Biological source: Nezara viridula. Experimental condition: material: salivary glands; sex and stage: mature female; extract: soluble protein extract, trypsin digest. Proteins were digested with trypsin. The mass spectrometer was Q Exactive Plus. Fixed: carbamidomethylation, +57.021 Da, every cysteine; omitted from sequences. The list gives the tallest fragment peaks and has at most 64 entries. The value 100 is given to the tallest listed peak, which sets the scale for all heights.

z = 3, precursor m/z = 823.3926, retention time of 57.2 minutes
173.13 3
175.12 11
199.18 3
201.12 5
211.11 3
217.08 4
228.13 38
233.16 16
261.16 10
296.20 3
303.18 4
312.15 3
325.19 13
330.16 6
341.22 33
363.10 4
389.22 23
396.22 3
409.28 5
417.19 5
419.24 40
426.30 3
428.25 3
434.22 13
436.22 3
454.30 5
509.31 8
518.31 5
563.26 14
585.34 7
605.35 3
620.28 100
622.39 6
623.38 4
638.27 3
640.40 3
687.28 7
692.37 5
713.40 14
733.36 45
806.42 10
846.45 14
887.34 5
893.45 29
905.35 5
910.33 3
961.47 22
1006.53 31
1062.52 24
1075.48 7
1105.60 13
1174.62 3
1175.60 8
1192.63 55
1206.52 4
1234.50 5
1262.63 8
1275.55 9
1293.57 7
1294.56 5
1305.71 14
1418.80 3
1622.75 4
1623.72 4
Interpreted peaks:
y_1 +R	175.12
y_2 +Q	303.18
y_3 +M	434.22
y_4 +E	563.26
y_5 +G	620.28
y_6 +L	733.36
y_7 +L	846.45
y_8 +D	961.47
y_9 +T	1062.52
y_10 +L	1175.60
y_11 +S	1262.63
b_2 +FI	261.16
b_3 +Q	389.22
b_5 +PV	585.34
b_6 +Q	713.40
b_9 +SCD	1075.48
b_10 +M	1206.52
y_3-NH3	417.19
b_11-H2O	1275.55
a_2	233.16
int SL-CO	173.13
int SL	201.12
int TD	217.08
int VQ	228.13
int LTD-H2O	312.15
int QPV	325.19
int LTD	330.16
int SCD	363.10
int PVQSCD	687.28
Possible sequences:
  FIQPVQSCDMSLTDLLGEMQR (99%)
Error: +0.6 ppm
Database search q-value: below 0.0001
From protein: Protein transport protein SEC23 (NEZAVI_LOCUS3191, A0A9P0E633)
Position in protein: 234-254
Order not fixed by the main ion series: F1-I2, P4-V5, S7-D9